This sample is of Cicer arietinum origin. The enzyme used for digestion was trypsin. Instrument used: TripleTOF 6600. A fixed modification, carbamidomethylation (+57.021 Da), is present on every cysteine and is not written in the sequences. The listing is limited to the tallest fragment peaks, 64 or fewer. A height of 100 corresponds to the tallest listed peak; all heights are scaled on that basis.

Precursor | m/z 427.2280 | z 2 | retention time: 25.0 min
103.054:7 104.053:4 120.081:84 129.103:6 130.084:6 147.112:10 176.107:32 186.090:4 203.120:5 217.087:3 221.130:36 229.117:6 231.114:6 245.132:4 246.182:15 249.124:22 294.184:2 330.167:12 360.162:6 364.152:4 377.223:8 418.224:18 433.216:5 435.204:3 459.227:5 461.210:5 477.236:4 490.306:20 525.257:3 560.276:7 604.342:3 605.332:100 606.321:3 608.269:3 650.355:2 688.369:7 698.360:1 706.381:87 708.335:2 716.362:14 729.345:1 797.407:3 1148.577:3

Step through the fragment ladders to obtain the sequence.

The precursor at m/z 427.2280 with charge 2+ has a neutral mass of 852.441 Da.

The y ladder begins at 19.018 (water plus a proton) and is read from the C-terminus:
y1 147.112: +128.094 = K
y2 246.182: +99.070 = V
y3 377.223: +131.041 = M
y4 490.306: +113.083 = L/I
y5 605.332: +115.026 = D
y6 706.381: +101.049 = T
Gap between the last y ion and the whole peptide (MH+): 147.07 = F

b ions read from the N-terminal end; the starting point is a proton (1.007):
b2 249.124: +248.117 = tentatively F + T, order unknown
b3 364.152: +115.028 = D
b4 477.236: +113.084 = L/I
b5 608.269: +131.033 = M
MH+ minus water minus the last b ion: 227.17 = tentatively K + V, order unknown

The assignment is FTDLMVK, and calculation gives its mass as 852.442 Da. The masses do not tell L from I, so that choice is not read from the ladders.

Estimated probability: 99%
Identified fragments: Imm-M (104.05); Imm-F (120.08); y1-18 (129.10); y1-17 (130.08); y1 (147.11); a2 (221.13); int DL (229.12); b2-18 (231.11); int LM (245.13); y2 (246.18); b2 (249.12); int TDL (330.17); int DLM (360.16); b3 (364.15); y3 (377.22); prec-18^2 (418.22); b4-18 (459.23); int TDLM (461.21); b4 (477.24); y4 (490.31); y5 (605.33); b5 (608.27); y6-18 (688.37); y6 (706.38)